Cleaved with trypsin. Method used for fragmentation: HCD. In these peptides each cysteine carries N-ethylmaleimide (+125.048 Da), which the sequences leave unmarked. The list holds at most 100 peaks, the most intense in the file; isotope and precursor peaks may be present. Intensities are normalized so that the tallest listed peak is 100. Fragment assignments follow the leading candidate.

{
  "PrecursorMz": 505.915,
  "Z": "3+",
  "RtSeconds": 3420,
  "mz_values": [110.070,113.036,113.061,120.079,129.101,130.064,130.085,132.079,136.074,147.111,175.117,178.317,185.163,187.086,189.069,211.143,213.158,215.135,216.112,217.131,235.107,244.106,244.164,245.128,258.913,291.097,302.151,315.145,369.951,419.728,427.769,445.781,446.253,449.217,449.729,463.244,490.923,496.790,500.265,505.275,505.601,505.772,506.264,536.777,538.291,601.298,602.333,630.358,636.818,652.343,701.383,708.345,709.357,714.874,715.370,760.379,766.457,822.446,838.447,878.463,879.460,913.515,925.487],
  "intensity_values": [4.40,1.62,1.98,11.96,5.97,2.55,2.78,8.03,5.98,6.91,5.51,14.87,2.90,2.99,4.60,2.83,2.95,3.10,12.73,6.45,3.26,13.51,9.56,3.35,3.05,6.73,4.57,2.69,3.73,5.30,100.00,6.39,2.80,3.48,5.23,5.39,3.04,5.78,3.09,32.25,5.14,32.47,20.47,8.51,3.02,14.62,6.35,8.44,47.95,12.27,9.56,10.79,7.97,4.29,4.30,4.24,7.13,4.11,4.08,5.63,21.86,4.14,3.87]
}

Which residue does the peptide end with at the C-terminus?
Arginine, R.

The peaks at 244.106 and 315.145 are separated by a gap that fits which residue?
The observed gap, 71.039, agrees with the residue mass of alanine (A), 71.037.

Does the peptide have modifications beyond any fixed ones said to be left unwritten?
No reportable modification.

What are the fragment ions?
175.117 → y1
630.358 → y6
701.383 → y7
838.447 → y8
419.728 → y8++
925.487 → y9
463.244 → y9++
536.777 → y10++
601.298 → y11++
636.818 → y12++
244.106 → b2
315.145 → b3
216.112 → a2
110.070 → Imm-H
120.079 → Imm-F

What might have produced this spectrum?
1. GWAEFSHAAVGIDR (confidence 0.99)

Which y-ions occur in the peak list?
y1, y6, y7, y8, y9, y10, y11 and y12.